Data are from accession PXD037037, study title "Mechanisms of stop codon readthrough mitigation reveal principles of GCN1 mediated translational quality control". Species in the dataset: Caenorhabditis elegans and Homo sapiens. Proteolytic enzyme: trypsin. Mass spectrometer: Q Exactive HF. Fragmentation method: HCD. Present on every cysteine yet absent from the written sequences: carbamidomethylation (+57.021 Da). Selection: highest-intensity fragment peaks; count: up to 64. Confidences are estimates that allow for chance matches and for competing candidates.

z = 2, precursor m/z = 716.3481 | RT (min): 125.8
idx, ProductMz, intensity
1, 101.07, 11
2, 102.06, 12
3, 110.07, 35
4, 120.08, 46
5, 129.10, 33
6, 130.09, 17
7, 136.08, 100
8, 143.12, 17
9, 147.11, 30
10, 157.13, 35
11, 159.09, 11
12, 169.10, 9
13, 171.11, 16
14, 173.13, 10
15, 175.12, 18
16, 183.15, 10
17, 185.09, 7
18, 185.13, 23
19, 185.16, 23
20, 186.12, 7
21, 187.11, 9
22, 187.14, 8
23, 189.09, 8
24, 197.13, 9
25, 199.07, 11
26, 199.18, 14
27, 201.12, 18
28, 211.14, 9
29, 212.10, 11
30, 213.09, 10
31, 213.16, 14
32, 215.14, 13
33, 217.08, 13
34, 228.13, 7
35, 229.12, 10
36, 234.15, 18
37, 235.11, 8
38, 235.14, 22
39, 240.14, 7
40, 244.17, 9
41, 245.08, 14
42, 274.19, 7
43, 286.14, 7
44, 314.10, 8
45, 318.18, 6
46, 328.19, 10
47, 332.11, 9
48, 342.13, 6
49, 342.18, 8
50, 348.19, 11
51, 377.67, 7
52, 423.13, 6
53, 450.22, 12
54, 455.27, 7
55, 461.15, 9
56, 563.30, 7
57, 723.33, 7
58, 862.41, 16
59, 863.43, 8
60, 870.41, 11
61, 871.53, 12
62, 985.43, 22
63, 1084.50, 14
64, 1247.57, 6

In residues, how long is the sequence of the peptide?
A total of 12 residues.

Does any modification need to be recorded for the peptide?
No modifications to list.

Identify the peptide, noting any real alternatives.
ALYVDFCLSESK - 99%

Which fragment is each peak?
102.06 [imm E] | 120.08 [imm F] | 129.10 [y1-H2O+] | 130.09 [y1-NH3+] | 136.08 [imm Y] | 147.11 [y1+] | 157.13 [a2+] | 185.13 [b2+] | 234.15 [y2+] | 348.19 [b3+] | 423.13 [int DFC] | 450.22 [y4+] | 563.30 [y5+] | 723.33 [y6+] | 870.41 [y7+] | 985.43 [y8+] | 1084.50 [y9+] | 1247.57 [y10+]

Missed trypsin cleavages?
No missed sites.

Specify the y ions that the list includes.
y1, y2, y4, y5, y6, y7, y8, y9 and y10.